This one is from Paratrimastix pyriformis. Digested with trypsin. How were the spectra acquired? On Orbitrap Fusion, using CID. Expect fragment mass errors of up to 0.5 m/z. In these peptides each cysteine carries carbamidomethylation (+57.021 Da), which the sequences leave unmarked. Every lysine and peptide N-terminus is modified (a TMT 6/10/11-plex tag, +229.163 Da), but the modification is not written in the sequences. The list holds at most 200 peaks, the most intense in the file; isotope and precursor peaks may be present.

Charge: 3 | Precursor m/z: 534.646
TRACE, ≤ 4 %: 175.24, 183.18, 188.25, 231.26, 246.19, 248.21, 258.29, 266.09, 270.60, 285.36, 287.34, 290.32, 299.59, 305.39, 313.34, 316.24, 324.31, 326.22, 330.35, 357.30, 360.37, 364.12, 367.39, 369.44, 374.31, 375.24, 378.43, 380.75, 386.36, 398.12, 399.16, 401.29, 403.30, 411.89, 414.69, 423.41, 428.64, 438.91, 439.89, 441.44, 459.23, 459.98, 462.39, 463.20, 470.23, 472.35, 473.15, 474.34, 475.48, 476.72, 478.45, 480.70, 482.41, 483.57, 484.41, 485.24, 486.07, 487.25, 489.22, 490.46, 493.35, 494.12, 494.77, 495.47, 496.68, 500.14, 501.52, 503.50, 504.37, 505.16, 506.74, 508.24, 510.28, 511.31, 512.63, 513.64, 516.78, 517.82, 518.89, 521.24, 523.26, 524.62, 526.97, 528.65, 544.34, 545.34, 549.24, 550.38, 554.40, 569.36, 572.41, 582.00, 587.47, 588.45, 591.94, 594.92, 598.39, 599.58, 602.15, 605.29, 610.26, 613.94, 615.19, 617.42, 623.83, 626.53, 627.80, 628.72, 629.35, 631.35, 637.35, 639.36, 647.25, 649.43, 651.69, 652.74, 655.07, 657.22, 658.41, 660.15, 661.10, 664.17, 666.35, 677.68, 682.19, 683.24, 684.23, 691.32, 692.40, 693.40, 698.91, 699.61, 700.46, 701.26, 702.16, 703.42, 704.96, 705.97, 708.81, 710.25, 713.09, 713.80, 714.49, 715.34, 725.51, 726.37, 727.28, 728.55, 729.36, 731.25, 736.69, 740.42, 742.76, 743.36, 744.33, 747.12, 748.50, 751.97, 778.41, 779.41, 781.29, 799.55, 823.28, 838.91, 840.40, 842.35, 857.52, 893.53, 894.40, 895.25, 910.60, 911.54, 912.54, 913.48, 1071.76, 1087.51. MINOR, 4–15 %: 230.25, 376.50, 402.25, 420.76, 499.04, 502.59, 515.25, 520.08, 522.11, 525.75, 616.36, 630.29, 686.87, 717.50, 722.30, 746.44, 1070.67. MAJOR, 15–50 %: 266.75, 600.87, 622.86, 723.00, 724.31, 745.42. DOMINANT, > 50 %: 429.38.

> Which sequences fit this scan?
GDLTEPIDRK - very strong

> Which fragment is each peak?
{"266.75": "y2(2+)", "402.25": "b2", "403.30": "b2 M+1", "420.76": "y5-NH3(2+) or y5-H2O(2+)", "429.38": "y5(2+)", "515.25": "b3", "598.39": "b4-H2O", "599.58": "b4-H2O M+1", "600.87": "y8(2+)", "613.94": "b9(2+)", "616.36": "b4", "617.42": "b4 M+1", "745.42": "b5", "746.44": "b5 M+1"}

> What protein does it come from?
Short chain dehydrogenase (PAPYR_1400, A0ABQ8UXV2), residues 93 to 102.

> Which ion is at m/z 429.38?
The ion y5(2+) gives the peak at m/z 429.38; it corresponds to the last 5 residues (PIDRK), charge 2+.

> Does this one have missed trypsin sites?
The missed-cleavage count is 1, with no cut after R9.

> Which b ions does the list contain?
b2, b3, b4, b5 and b9.